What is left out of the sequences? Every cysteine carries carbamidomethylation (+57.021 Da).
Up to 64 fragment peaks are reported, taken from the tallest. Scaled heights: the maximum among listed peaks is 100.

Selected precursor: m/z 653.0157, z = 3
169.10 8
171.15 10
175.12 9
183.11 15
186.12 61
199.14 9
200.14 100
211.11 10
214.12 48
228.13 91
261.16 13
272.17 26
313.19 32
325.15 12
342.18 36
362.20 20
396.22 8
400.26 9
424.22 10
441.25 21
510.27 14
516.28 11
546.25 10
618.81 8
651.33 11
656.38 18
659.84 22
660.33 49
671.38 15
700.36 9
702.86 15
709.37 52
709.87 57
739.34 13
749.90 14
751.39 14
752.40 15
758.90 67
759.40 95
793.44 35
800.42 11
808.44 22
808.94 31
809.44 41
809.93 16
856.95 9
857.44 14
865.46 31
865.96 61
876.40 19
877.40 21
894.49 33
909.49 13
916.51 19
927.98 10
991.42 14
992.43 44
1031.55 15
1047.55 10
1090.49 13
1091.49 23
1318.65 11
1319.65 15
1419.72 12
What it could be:
* NLNVVVGSE[+14.0157]HTHGAQKPR: probable, 85%
Calculated mass: 1956.0290 Da
Mass error: -1.9 ppm
Bond coverage: 12 of 17
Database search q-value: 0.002
Source protein: Large ribosomal subunit protein uL13 (rplM, A5FJH1)
Protein positions: 126-143
Species: Flavobacterium johnsoniae
Precursor neutral mass: 1956.025 Da
Order taken from the database: N1-L2, G7-E9, G13-Q15
Identified fragments: 171.15 -> int(VV-28); 175.12 -> y1; 186.12 -> int(NV-28); 199.14 -> int(VV); 200.14 -> a2; 211.11 -> b2-17; 214.12 -> int(NV); 228.13 -> b2; 272.17 -> y2; 313.19 -> int(NVV); 325.15 -> b3-17; 342.18 -> b3; 400.26 -> y3; 424.22 -> b4-17; 441.25 -> b4; 516.28 -> y9^2; 656.38 -> y6; 659.84 -> y12^2; 700.36 -> y13-18^2; 709.37 -> y13^2; 709.87 -> y13^2+i; 749.90 -> y14-18^2; 758.90 -> y14^2; 759.40 -> y14^2+i; 793.44 -> y7; 808.44 -> y15^2; 808.94 -> y15^2+i; 809.44 -> y15^2+2i; 856.95 -> y16-17^2; 865.46 -> y16^2; 865.96 -> y16^2+i; 894.49 -> y8; 1031.55 -> y9; 1318.65 -> y12; 1319.65 -> y12+i

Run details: organism=Flavobacterium johnsoniae UW101. Recorded for this sample: strain: UW101; extract: SDS-PAGE gel bands, trypsin digest. Protein cleavage by trypsin. Data acquired on Orbitrap Fusion Lumos.